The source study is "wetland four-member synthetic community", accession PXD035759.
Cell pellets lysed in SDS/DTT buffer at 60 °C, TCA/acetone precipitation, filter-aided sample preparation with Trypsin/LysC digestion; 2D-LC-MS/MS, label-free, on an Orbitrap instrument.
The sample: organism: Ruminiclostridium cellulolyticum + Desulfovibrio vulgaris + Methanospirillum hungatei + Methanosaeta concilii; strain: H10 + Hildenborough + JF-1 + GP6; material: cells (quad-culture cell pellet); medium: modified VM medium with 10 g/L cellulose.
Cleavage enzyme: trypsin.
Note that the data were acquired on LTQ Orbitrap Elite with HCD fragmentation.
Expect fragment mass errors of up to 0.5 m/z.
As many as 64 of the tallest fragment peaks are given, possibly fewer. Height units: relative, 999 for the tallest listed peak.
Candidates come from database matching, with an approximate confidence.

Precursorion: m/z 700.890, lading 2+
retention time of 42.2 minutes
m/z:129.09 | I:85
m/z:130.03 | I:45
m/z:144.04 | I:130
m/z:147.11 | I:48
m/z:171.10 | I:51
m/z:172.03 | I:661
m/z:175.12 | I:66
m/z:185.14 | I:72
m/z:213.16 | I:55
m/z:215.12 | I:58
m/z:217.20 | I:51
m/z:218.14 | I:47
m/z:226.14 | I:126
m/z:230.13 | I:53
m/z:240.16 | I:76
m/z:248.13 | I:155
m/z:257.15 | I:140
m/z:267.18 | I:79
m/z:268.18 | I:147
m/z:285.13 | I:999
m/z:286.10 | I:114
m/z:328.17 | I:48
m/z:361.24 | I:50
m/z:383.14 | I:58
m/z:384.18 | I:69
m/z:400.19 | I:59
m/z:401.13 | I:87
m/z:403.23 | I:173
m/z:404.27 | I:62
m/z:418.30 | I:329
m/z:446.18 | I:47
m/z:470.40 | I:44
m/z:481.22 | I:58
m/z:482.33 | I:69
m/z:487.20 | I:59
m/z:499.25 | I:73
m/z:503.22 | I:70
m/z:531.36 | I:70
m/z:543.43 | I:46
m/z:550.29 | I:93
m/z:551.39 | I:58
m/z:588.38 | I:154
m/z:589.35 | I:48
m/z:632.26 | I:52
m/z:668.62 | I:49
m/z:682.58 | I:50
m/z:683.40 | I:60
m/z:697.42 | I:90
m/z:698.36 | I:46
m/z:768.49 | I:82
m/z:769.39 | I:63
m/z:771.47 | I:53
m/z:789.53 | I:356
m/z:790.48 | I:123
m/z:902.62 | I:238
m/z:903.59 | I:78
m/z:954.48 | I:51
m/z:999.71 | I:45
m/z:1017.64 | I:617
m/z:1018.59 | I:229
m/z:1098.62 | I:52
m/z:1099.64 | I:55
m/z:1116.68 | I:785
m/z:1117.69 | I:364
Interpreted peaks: y1 +K 147.11, y2 +T 248.13, y3 +L 361.24, y4 +G 418.30, y5 +I 531.36, y6 +G 588.38, y8 +SN 789.53, y9 +L 902.62, y10 +D 1017.64, y11 +V 1116.68, b2 +NG 172.03, b3 +I 285.13, b4 +V 384.18, b5 +D 499.25, y1-H2O 129.09, y2-H2O 230.13, y4-H2O 400.19, y4-NH3 401.13, y8-H2O 771.47, y10-H2O 999.71, y11-H2O 1098.62, y11-NH3 1099.64, b3-H2O 267.18, b3-NH3 268.18, b5-H2O 481.22, b5-NH3 482.33, a2 144.04, a3 257.15, y6 M+1 589.35, y8 M+1 790.48, y9 M+1 903.59, y10 M+1 1018.59, y11 M+1 1117.69
Candidates, best first: {"NGIVDLSNGIGLTK": "confident"}
Modified residues: none; Calculated monoisotopic mass: 1399.7671 Da; Matched intensity: 76%; Bonds covered: 11 of 13; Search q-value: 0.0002; Precursor neutral mass: 1399.765 Da; Stretches of unproven order: N1-G2, S7-N8